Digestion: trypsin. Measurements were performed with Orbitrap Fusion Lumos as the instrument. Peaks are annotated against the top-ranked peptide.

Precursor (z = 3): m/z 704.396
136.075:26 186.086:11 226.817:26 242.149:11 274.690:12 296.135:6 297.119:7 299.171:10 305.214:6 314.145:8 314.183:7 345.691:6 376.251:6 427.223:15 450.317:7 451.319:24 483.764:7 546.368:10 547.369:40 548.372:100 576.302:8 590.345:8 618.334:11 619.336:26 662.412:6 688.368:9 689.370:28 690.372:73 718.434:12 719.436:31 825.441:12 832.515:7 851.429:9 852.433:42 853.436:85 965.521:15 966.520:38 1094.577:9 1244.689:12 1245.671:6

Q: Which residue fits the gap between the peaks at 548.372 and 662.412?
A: The residue mass of asparagine (N) is 114.043, which matches the gap of 114.040.

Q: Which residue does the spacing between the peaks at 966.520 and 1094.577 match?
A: The distance between the peaks is 128.057, which fits the residue mass of glutamine (Q), 128.059.

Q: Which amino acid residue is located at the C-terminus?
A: K = lysine.

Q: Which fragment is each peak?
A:
m/z 451.32: y1
m/z 548.37: y2
m/z 274.69: y2^2+
m/z 662.41: y3
m/z 719.44: y4
m/z 832.52: y5
m/z 376.25: b1
m/z 619.34: b3
m/z 690.37: b4
m/z 853.44: b5
m/z 966.52: b6
m/z 1094.58: b7
m/z 825.44: a5
m/z 186.09: internal QG
m/z 242.15: internal LQ
m/z 299.17: internal LQG
m/z 314.15: internal QGQ
m/z 136.08: immonium Y
m/z 305.21: intact tag

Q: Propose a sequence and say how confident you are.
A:
* [TMTpro]-ANEAYLQGQLGNPK[TMTpro] (99%)